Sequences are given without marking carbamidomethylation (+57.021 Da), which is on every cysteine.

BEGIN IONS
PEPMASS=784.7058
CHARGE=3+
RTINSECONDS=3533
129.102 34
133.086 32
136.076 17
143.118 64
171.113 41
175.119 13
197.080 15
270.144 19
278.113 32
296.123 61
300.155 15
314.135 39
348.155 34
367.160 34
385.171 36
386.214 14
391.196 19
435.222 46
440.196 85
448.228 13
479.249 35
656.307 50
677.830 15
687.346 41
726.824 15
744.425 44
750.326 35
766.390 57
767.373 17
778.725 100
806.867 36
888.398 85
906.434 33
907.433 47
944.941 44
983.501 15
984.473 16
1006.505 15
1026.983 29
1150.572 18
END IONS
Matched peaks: y1-H2O = 129.102; b3-H2O = 296.123; b3 = 314.135; b4-H2O = 367.160; b4 = 385.171; y7 = 744.425; y20++ = 984.473; y11 = 1150.572
Shortlist:
- (-17.03)-QTTAPATMSTAASGTTM(+15.99)GLVEQAK (0.55)

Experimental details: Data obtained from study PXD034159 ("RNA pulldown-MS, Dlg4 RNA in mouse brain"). The sample was sourced from Mus musculus. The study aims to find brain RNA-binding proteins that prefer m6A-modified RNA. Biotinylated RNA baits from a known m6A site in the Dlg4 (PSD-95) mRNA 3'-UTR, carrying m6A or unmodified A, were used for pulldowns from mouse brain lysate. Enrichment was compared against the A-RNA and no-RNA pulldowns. The sample: material: brain lysate; extract: RNA pulldown eluate (biotin elution). Cleavage enzyme: trypsin. Instrument used: Q Exactive HF.